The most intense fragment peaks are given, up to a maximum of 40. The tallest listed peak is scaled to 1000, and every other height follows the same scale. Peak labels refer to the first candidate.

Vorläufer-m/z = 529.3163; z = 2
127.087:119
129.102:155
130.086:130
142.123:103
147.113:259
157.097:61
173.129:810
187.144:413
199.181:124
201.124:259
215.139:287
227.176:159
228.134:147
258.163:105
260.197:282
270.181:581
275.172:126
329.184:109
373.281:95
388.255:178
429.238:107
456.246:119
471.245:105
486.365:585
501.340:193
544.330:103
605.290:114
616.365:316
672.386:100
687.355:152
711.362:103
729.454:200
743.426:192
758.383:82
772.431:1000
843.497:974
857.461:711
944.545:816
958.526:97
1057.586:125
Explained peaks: 129.102 y1-H2O, 130.086 y1-NH3, 147.113 y1, 187.144 a2, 215.139 b2, 275.172 y2, 329.184 b3, 388.255 y3, 456.246 NLDI internal, 501.340 y4, 616.365 y5, 729.454 y6, 843.497 y7, 944.545 y8
What it could be: {"ITNLDILQK": "99%"}
Formula: C47H84N12O15
Monoisotopic mass: 1056.6179 Da
Precursor mass error: +0.1 ppm
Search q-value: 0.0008
Protein match: RNA helicase (LOC113504108, A0A7E5WMR1)
Protein positions: 364-372
Species: Trichoplusia ni

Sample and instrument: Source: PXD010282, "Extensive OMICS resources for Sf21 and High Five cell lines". Organisms in this study: Spodoptera frugiperda and Trichoplusia ni. Sample details: strain: High Five; material: cells; extract: tryptic peptides, high pH reversed-phase prefractionated; method: MaxQuant Andromeda peak list, HCD FTMS. Digest: trypsin. Multiply charged fragments may be listed at their singly charged m/z, since the data were charge-deconvoluted.